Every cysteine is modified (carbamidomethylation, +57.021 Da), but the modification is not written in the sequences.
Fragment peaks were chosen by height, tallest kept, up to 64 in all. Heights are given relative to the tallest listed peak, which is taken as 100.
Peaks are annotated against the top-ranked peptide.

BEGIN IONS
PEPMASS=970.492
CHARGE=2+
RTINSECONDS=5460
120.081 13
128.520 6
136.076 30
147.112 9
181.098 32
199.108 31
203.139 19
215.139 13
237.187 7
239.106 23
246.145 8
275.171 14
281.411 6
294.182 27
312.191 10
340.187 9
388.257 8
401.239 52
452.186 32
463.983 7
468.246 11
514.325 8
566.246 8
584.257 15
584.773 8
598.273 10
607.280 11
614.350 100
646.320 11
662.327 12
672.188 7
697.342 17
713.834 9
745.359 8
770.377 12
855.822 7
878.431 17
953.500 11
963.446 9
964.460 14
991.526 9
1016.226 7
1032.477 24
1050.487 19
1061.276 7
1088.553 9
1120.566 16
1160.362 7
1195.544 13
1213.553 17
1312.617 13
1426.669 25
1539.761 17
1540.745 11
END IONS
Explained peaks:
203.139,y2
401.239,y4
514.325,y5
452.186,b4
662.327,b6
963.446,b9
1050.487,b10
1213.553,b11
607.280,b11++
1312.617,b12
1426.669,b13
713.834,b13++
1539.761,b14
770.377,b14++
745.359,b7-H2O
1032.477,b10-H2O
1195.544,b11-H2O
598.273,b11-H2O++
294.182,internal PLT-H2O
312.191,internal PLT
136.076,Imm-Y
Peptide candidates:
1. ADHQPLTEASYVNLPTIA (confidence 99%)
Modified residues: none | Elemental formula: C86H134N22O29 | Intensity explained: 44% | Bond coverage: 9 of 17 | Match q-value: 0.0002 | Observed mass: 1938.969 Da | Termini: one end was not made by the enzyme | Residues the ladder does not order: A1-Q4, P5-L6, T7-A9, P15-T16, I17-A18

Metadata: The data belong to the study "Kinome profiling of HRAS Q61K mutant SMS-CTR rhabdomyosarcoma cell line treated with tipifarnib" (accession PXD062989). The biological material was derived from Homo sapiens. Enzyme: trypsin. Instrument and fragmentation method: Q Exactive HF, HCD.